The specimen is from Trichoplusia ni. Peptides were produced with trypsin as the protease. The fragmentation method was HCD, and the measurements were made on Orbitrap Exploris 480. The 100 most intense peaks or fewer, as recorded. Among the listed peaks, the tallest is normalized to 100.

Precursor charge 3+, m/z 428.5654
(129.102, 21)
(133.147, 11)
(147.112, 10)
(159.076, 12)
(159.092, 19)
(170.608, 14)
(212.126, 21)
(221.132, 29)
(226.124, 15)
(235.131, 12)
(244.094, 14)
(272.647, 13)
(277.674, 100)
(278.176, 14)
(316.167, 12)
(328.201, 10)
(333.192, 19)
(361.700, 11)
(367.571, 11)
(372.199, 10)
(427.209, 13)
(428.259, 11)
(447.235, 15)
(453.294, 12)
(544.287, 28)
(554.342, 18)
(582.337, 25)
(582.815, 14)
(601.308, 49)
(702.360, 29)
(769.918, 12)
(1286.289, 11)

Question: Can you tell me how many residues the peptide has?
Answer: 12 residues long.

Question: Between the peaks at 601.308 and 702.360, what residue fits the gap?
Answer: The two peaks differ by 101.052; this matches threonine (T), residue mass 101.048.

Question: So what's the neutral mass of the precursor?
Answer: From (m/z − 1.00728) × 3 we get 1282.674 Da.

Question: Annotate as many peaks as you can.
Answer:
147.112	y1 +K
333.192	y2 +W
447.235	y3 +N
544.287	y4 +P
272.647	y4++
601.308	y5 +G
702.360	y6 +T
159.076	b2 +TG
372.199	b4 +RG
235.131	b5++ +P
582.337	b6 +L
129.102	y1-H2O
316.167	y2-NH3
582.815	y11-H2O++
226.124	b5-H2O++
361.700	b8-H2O++
554.342	a6
159.092	immonium W

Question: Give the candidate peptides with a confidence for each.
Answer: {"TGRGPLTGPNWK": "99%"}

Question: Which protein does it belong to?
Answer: Phosphatidylinositol transfer protein alpha isoform (LOC113494437, A0A7E5VJR5), residues 173 to 184.

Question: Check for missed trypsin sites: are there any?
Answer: Yes, 1; the enzyme did not cut after R3.